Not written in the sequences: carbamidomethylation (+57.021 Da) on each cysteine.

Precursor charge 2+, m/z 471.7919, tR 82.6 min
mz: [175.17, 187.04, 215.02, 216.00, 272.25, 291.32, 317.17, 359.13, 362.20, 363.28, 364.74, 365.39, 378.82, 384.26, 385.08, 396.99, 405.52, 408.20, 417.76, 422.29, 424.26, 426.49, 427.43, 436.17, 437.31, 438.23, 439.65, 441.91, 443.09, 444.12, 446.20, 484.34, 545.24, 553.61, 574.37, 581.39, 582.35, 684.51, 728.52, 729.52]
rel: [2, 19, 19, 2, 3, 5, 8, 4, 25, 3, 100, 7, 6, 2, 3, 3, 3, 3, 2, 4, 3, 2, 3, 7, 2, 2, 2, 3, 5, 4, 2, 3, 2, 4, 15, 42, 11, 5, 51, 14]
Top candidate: TIFPVLPR - 0.99
Modified residues: none
Theoretical neutral mass: 941.5698 Da
Protein: Sodium-dependent multivitamin transporter (SLC5A6, A0A8V0XWF8)
Residues: 540-547
Taxon: Gallus gallus
Observed mass: 941.569 Da
Residues whose order the peaks leave open: T1-I2, V5-L6
Ion assignments: 175.17 = y(1); 187.04 = a(2); 215.02 = b(2); 272.25 = y(2); 362.20 = b(3); 363.28 = b(3) isotope; 364.74 = y(6)(2+); 484.34 = y(4); 581.39 = y(5); 582.35 = y(5) isotope; 728.52 = y(6); 729.52 = y(6) isotope

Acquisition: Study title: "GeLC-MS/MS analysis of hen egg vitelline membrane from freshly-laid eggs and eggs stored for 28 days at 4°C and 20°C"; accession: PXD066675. The sample was prepared from Gallus gallus. The protease here was trypsin. The measurements were made on LTQ Orbitrap Velos. The fragment scans are low resolution (about ±0.5 m/z).